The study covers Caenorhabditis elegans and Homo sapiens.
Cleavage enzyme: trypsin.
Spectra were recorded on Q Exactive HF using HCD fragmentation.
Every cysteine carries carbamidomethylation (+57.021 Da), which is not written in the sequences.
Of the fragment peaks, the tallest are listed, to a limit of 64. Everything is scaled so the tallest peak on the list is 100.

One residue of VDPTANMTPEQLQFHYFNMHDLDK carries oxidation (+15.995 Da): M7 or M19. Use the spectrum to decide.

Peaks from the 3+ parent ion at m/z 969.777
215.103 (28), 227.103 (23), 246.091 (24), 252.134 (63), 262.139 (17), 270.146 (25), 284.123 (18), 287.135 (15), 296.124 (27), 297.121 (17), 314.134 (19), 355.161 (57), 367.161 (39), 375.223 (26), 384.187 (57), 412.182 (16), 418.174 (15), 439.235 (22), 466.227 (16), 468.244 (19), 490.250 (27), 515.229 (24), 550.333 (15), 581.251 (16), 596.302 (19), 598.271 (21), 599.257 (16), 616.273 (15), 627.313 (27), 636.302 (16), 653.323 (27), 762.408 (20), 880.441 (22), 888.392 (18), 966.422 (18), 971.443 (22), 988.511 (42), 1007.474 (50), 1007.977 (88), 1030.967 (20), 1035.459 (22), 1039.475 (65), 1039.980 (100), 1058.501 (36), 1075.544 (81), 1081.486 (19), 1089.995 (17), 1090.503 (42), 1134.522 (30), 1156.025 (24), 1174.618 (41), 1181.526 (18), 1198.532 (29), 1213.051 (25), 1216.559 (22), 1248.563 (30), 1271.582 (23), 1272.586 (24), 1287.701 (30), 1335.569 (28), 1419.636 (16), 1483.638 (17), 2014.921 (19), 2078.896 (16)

The evidence from y16++ at 1039.475, y9 at 1198.532 and y10 at 1335.569 fits M19 and not M7. The site is M19, that is, VDPTANMTPEQLQFHYFNM[Oxidation]HDLDK.

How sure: very high
Peak assignments: 1039.980 = y16++ iso1, 1007.977 = y16-CH4SO++ iso1, 1039.475 = y16++, 252.134 = internal-PTA-H2O, 384.187 = internal-PTAN, 355.161 = internal-PEQ, 1007.474 = y16-CH4SO++, 1090.503 = y17++ iso1, 1058.501 = b18-H2O++, 1134.522 = y9-CH4SO, 1198.532 = y9, 215.103 = b2, 1335.569 = y10, 627.313 = y5, 490.250 = y4, 296.124 = internal-DPT-H2O, 375.223 = y3, 270.146 = internal-PTA, 1272.586 = y10-CH4SO iso1, 515.229 = internal-PTANM, 1271.582 = y10-CH4SO, 1035.459 = y8, 598.271 = b6, 1030.967 = y16-NH3++, 468.244 = internal-PEQL, 314.134 = internal-DPT, 596.302 = internal-PEQLQ, 1081.486 = y17-NH3++, 888.392 = y7, 1089.995 = y17++, 262.139 = y2, 466.227 = b5-H2O, 581.251 = b6-NH3, 418.174 = internal-TANM, 287.135 = internal-TAN, 616.273 = internal-PTANMT